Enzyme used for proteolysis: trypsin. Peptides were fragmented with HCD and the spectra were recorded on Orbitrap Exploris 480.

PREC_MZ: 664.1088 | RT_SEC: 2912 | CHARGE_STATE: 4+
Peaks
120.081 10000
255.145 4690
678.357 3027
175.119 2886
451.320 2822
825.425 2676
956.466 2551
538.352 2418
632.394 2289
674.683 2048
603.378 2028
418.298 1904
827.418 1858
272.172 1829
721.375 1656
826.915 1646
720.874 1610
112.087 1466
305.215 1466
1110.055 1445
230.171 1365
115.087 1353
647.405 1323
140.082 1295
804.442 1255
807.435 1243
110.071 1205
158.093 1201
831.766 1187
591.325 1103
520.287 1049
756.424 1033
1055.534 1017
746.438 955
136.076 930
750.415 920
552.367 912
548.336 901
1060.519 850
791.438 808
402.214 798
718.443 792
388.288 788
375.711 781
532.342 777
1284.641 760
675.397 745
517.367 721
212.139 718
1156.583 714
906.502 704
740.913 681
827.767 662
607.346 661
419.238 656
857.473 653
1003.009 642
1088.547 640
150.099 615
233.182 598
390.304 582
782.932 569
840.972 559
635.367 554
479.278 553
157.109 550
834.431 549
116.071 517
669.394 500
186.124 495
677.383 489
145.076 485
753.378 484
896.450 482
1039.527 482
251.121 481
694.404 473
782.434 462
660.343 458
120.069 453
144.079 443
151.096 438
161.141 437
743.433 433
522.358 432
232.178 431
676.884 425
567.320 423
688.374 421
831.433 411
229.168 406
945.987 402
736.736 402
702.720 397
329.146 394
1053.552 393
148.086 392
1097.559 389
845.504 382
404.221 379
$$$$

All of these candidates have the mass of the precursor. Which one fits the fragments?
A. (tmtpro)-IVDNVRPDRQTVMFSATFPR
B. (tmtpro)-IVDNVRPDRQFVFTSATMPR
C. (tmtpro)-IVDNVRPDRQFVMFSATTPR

A. How many b and y ions does each candidate match? 21 for A, 13 for B and 13 for C.

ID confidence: confident, 99%
Ions assigned: y1 +R = 175.119; y2 +P = 272.172; y3 +F = 419.238; y4 +T = 520.287; y5 +A = 591.325; y6 +S = 678.357; y7 +F = 825.425; y8 +M = 956.466; y9 +V = 1055.534; y10 +T = 1156.583; y11 +Q = 1284.641; y12^2 +R = 720.874; y14^2 +PD = 826.915; y17^3 +NVR = 674.683; b1 +(tmtpro)-I = 418.298; b2 +V = 517.367; b3 +D = 632.394; b4 +N = 746.438; b5 +V = 845.504; b8^2 +RPD = 607.346; b15^3 = 688.374; y1-H2O = 157.109; y1-NH3 = 158.093; y2-NH3 = 255.145; y3-NH3 = 402.214; y6-H2O = 660.343; y15-NH3^2 = 896.450; y16-NH3^2 = 945.987; y17-NH3^2 = 1003.009; y18-NH3^2 = 1060.519; y19-NH3^2 = 1110.055; b9-NH3^2 = 676.884; b10-NH3^2 = 740.913; b11-NH3^2 = 791.438; b12-NH3^2 = 840.972; a1 = 390.304; a4 = 718.443; int(VDN) = 329.146; immonium R-NH3 = 112.087; immonium F = 120.081; tag ion = 305.215; b9-NH3^2 13C = 677.383; y12^2 13C = 721.375; y14^2 13C = 827.418